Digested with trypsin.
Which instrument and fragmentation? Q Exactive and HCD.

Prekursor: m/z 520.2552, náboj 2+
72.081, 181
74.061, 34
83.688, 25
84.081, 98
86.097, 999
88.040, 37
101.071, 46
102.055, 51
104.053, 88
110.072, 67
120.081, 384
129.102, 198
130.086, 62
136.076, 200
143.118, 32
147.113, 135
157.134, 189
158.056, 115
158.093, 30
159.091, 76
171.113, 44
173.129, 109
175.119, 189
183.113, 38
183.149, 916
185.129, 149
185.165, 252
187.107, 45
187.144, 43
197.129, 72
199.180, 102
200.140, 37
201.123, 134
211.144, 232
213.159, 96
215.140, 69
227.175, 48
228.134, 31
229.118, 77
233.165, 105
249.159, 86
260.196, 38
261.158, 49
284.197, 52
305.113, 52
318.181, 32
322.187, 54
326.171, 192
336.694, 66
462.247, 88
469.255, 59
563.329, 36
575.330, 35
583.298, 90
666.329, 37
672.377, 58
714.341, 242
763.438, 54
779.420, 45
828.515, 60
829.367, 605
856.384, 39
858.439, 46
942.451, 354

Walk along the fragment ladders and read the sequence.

With m/z 520.2552 and charge 2+, the precursor has a neutral mass of 1038.496 Da.

From the C-terminus, the y series, with water plus one proton (19.018) as its origin:
y1 175.119: +156.101 = R
y2 322.187: +147.068 = F
y3 469.255: +147.068 = F
y4 583.298: +114.043 = N
y5 714.341: +131.043 = M
y6 829.367: +115.026 = D
y7 942.451: +113.084 = L/I
Final y -> MH+: 97.05 = P

b fragments, read from the N-terminus, starting with one proton (1.007):
b2 211.144: +210.137 = possibly L/I + P
b3 326.171: +115.027 = D

The sequence assigned to this spectrum is PLDMNFFR, and its computed mass is 1038.496 Da. Caveat: nothing in these steps tells L from I.

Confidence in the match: high, 99%
Peak identities: imm. L/I at 86.097; a_2 at 183.149; y_6 at 829.367; imm. F at 120.081; y_7 at 942.451; y_5 at 714.341; b_2 at 211.144; b_3 at 326.171; y_1 at 175.119; int LD-CO at 201.123; y_4 at 583.298; imm. M at 104.053; int LD at 229.118; y_3 at 469.255; y_2 at 322.187; imm. D at 88.040; y_1-NH3 at 158.093